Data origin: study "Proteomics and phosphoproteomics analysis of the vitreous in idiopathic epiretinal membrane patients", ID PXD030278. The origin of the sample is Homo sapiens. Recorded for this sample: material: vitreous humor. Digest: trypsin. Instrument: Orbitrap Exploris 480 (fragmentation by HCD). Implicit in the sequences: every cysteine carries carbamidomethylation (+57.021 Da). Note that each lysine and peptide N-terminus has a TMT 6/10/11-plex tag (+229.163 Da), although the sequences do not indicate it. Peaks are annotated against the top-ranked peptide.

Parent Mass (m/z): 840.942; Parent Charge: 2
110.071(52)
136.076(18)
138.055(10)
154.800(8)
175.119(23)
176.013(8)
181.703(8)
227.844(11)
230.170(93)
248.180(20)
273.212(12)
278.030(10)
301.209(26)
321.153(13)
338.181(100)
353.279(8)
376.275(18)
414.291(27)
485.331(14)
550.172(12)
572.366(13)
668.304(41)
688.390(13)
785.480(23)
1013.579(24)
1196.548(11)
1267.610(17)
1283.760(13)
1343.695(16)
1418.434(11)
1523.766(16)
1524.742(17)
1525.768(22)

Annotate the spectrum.
175.12 (y1), 338.18 (y2), 668.30 (y6), 1196.55 (y12), 1267.61 (y13), 301.21 (b1), 414.29 (b2), 485.33 (b3), 572.37 (b4), 785.48 (b7), 1013.58 (b9), 1343.70 (b13), 321.15 (y2-NH3), 273.21 (a1), 136.08 (immonium Y), 230.17 (tag ion)

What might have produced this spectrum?
ALASGGVLDASGDYR (prob. 99%)